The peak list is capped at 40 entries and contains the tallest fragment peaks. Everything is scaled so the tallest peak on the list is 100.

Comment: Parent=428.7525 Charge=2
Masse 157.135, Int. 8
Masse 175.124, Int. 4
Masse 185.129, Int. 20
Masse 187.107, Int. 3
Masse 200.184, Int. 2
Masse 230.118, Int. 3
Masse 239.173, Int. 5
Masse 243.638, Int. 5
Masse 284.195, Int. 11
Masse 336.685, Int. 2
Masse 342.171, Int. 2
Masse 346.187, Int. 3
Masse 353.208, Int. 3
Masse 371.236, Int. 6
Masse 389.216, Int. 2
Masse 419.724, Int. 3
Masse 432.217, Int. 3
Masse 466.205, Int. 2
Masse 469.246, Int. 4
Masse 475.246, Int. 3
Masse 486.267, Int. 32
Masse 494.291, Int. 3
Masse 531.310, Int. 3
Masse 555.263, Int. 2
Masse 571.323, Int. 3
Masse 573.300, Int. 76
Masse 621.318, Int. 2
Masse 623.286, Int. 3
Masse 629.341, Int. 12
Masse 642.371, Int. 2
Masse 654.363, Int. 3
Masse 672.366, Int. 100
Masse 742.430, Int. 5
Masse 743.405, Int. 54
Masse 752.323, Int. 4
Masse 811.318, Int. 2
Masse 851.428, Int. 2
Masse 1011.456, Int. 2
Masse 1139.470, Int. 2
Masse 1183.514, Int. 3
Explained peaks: 389.216 y3 +VDR, 486.267 y4 +P, 243.638 y4^2, 573.300 y5 +S, 672.366 y6 +V, 336.685 y6^2, 743.405 y7 +A, 185.129 b2 +IA, 284.195 b3 +V, 469.246 y4-NH3, 654.363 y6-H2O, 157.135 a2, 187.107 internal VS
Best match: IAVSPVDR (confidence 0.99)
Elemental formula: C37H65N11O12
Theoretical neutral mass: 855.4814 Da
Precursor error: +10.5 ppm
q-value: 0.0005
Precursor neutral mass: 855.490 Da
Stretches of unproven order: V6-R8

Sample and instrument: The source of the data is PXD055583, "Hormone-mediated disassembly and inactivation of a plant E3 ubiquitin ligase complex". Sample organism: Arabidopsis thaliana. The proteins had been digested by trypsin. Acquisition instrument: TripleTOF 5600.